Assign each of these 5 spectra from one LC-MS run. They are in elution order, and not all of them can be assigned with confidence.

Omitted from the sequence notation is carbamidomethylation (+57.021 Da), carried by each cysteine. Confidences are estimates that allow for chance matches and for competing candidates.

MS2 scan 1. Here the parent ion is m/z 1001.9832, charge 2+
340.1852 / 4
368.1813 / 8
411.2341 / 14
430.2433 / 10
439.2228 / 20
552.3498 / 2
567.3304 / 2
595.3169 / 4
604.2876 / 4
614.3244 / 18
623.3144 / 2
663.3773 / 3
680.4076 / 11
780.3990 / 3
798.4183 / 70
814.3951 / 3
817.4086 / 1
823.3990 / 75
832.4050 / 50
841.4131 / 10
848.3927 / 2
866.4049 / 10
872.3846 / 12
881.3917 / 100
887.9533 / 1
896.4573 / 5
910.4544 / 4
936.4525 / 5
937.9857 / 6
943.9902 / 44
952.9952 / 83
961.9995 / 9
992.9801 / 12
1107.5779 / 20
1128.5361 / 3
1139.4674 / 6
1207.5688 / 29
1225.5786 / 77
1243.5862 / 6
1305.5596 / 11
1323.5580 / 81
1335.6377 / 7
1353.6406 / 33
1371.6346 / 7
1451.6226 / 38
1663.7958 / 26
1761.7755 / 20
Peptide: LKPGGVGAPSSSS[Phospho]PSPSPSAR
How sure: 80%
Also possible: LKPGGVGAPSSS[Phospho]SPSPSPSAR (confidence 5%)
Protein: Symplekin (SYMPK, Q92797) | Position in protein: 1159-1179
Annotation (best match):
y4	430.2433
y6	614.3244
y11	1139.4674
y13	1323.5580
y15	1451.6226
y19	1761.7755
y19^2+	881.3917
b6	552.3498
b8	680.4076
y8-H2O	780.3990
y12-H3PO4	1128.5361
y13-H3PO4	1225.5786
y15-H3PO4	1353.6406
y19-H3PO4	1663.7958
y19-H3PO4^2+	832.4050
y19-H2O^2+	872.3846
y20-H3PO4^2+	896.4573
b8-NH3	663.3773
b13-H3PO4	1107.5779
b15-H2O	1371.6346
precursor-H3PO4^2+	952.9952
precursor-H2O^2+	992.9801

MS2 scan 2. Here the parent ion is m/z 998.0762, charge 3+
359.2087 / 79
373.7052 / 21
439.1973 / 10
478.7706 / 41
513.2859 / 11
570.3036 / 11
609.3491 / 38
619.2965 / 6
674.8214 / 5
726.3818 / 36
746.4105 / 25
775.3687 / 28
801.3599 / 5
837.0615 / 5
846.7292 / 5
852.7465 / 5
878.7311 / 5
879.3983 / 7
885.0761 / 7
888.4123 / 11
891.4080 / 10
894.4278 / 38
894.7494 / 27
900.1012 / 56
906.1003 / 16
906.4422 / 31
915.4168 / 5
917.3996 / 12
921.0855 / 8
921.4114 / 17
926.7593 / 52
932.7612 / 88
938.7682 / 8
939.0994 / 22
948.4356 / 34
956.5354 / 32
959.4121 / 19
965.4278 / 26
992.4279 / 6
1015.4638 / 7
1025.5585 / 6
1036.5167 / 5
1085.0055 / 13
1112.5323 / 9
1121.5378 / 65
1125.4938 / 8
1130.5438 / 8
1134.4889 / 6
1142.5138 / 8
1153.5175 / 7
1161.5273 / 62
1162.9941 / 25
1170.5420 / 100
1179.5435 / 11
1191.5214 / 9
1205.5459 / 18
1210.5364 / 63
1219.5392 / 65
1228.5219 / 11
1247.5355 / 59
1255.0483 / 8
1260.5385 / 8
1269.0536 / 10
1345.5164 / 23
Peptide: SGS[Phospho]GSVGNGSSRYS[Phospho]PSQNS[Phospho]PIHHIPSR
How sure: 30%
Also possible: S[Phospho]GSGSVGNGSSRYS[Phospho]PSQNS[Phospho]PIHHIPSR (confidence 25%); SGSGS[Phospho]VGNGSSRYS[Phospho]PSQNS[Phospho]PIHHIPSR (confidence 10%)
Annotation (best match):
y3	359.2087
y5	609.3491
y6	746.4105
y6^2+	373.7052
y8	956.5354
y8^2+	478.7706
y10^2+	619.2965
y13^2+	775.3687
y21^2+	1219.5392
y22^2+	1269.0536
y9-H3PO4	1025.5585
y9-H3PO4^2+	513.2859
y10-H3PO4^2+	570.3036
y11-NH3^2+	674.8214
y13-H3PO4^2+	726.3818
y15-H3PO4^2+	891.4080
y19-H3PO4^2+	1085.0055
y19-NH3^2+	1125.4938
y21-H3PO4^2+	1170.5420
y21-H2O^2+	1210.5364
y22-NH3^2+	1260.5385
b12-H3PO4	1015.4638
b14-H3PO4	1345.5164
precursor-H3PO4^3+	965.4278

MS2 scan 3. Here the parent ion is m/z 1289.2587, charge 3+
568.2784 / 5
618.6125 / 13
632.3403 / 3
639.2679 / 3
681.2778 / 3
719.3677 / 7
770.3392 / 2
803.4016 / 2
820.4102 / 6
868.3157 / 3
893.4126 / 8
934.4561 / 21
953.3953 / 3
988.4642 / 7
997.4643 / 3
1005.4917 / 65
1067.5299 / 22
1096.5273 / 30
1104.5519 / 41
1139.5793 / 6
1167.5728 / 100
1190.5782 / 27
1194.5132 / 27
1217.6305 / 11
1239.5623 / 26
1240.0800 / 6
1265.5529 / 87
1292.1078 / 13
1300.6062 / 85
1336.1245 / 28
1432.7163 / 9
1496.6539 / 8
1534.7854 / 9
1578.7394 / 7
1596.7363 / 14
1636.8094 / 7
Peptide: STRPGS[Phospho]SDINVAPGEQGPDQEETNTLVANTSNSNGLK at M+1
How sure: 40%
Also possible: ST[Phospho]RPGSSDINVAPGEQGPDQEETNTLVANTSNSNGLK at M+1 (confidence 20%); STRPGSS[Phospho]DINVAPGEQGPDQEETNTLVANTSNSNGLK at M+1 (confidence 15%); S[Phospho]TRPGSSDINVAPGEQGPDQEETNTLVANTSNSNGLK at M+1 (confidence 10%)
Protein: Proton-coupled zinc antiporter SLC30A1 (SLC30A1, Q9Y6M5) | Position in protein: 167-203
Annotation (best match):
y6	632.3403
y7	719.3677
y8	820.4102
y9	934.4561
y10	1005.4917
y11	1104.5519
y12	1217.6305
y14	1432.7163
y25^2+	1300.6062
y26^2+	1336.1245
b8	868.3157
b11	1194.5132
b12	1265.5529
y10-NH3	988.4642
y25-NH3^2+	1292.1078
b6-H3PO4	568.2784
b8-H3PO4	770.3392
b10-H3PO4	997.4643
b11-H3PO4	1096.5273
b12-H3PO4	1167.5728
b16-H3PO4	1578.7394

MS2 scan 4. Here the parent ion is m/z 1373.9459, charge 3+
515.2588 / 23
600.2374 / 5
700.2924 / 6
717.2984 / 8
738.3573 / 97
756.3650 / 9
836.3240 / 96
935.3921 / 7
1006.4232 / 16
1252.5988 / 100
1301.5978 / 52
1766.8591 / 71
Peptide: DASQSEVSGENEGNLPSPEEDGFTISLSHVAVPGS[Phospho]PDQR at M+1
How sure: 50%
Also possible: none
Annotation:
y4	515.2588
y7	836.3240
y8	935.3921
y9	1006.4232
y24^2+	1301.5978
b7	717.2984
y7-H3PO4	738.3573
y14-H2O^2+	756.3650
y24-H3PO4^2+	1252.5988

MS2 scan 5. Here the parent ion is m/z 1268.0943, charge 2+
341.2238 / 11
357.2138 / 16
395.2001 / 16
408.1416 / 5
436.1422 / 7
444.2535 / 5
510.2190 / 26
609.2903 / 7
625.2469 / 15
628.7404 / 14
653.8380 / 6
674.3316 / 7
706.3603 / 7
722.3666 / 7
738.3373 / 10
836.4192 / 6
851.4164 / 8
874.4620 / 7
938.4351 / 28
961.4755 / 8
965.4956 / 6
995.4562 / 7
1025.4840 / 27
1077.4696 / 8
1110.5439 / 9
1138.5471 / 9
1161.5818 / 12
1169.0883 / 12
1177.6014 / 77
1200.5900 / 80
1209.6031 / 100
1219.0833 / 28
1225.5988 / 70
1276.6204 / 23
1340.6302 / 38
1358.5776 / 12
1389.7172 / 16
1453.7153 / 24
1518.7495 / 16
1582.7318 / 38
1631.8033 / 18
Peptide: EKVS[Phospho]SIDLEIDSLSSLLDDM[Oxidation]TK at M+1
How sure: 55%
Also possible: EKVSS[Phospho]IDLEIDSLSSLLDDM[Oxidation]TK at M+1 (confidence 40%)
Protein: Zyxin (ZYX, Q15942) | Position in protein: 139-160
Annotation (best match):
y3	395.2001
y4	510.2190
y5	625.2469
y6	738.3373
y7	851.4164
y8	938.4351
y9	1025.4840
y10	1138.5471
y11	1225.5988
y12	1340.6302
y13	1453.7153
y14	1582.7318
b3	357.2138
y6-CH4SO	674.3316
y12-CH4SO	1276.6204
y13-CH4SO	1389.7172
y14-CH4SO	1518.7495
b13-H3PO4^2+	706.3603

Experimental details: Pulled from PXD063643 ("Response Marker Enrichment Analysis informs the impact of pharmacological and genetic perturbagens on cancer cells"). The sample material stems from Homo sapiens. This study builds and validates an enrichment method, Response Marker Enrichment Analysis, for inferring the effects of drugs on cancer cells from proteomics data. In this phosphoproteomics set, three acute myeloid leukaemia cell lines (P31/FUJ, MV4-11, HL-60) were treated with cytarabine for 2, 6 or 24 hours or left as controls, in triplicate, to build compound activity marker signatures. The digesting enzyme was trypsin. For these measurements the instrument was Q Exactive.